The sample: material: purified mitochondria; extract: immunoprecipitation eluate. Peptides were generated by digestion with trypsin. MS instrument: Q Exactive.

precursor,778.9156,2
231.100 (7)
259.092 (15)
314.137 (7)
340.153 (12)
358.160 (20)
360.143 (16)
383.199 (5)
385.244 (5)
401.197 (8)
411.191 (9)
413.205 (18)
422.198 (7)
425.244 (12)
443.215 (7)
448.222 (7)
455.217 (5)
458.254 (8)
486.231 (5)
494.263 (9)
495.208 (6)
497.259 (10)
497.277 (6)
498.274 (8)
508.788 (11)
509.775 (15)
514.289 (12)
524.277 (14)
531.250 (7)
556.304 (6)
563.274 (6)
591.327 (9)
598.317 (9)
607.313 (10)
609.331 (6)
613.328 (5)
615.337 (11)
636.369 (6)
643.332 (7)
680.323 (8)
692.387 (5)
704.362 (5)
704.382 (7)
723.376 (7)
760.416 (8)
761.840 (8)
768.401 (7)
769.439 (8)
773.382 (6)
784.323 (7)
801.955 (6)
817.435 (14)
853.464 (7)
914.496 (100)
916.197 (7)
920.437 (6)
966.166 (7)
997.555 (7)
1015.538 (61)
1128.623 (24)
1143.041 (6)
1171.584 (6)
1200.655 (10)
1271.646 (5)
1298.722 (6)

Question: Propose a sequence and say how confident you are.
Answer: {"EEVALTPLSDVNAAK": 0.99}

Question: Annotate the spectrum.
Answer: 914.496 (y(9)), 1015.538 (y(10)), 1128.623 (y(11)), 358.160 (b(3)), 413.205 (int(PLSD)), 259.092 (b(2)), 524.277 (b(5)-H2O), 817.435 (y(8)), 340.153 (b(3)-H2O), 615.337 (a(6)), 591.327 (y(12)-H2O++), 411.191 (b(4)-H2O), 231.100 (a(2)), 643.332 (b(6)), 853.464 (b(8)), 1298.722 (y(13)), 556.304 (y(11)-NH3++), 385.244 (int(VALT)), 704.362 (y(7))

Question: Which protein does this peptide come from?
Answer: Mitochondrial cardiolipin hydrolase (CHLREDRAFT_190403, A8IW99), residues 8 to 22.